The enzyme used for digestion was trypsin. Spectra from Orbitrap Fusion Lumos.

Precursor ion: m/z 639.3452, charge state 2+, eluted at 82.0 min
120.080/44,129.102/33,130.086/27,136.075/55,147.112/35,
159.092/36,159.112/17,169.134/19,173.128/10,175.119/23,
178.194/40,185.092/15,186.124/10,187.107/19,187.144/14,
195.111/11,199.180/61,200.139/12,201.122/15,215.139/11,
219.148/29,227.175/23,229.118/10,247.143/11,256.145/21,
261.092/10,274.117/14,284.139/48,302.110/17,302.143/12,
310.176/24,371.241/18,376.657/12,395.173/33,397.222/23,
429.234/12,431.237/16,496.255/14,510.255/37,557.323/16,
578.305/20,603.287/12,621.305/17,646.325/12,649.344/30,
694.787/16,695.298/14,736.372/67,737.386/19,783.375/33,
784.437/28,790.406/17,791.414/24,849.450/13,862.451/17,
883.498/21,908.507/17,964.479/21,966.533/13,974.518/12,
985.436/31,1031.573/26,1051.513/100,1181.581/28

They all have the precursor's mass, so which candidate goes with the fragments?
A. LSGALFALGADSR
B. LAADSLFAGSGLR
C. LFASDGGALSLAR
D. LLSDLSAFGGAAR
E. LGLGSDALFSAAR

Best fit: D
The matched b and y ions number 2 for A, 1 for B, 1 for C, 10 for D and 1 for E.

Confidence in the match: very high, 99%
Explained peaks: 120.080 -> imm F, 175.119 -> y1, 199.180 -> a2, 227.175 -> b2, 429.234 -> b4, 431.237 -> y5, 578.305 -> y6, 649.344 -> y7, 736.372 -> y8, 849.450 -> y9, 964.479 -> y10, 1051.513 -> y11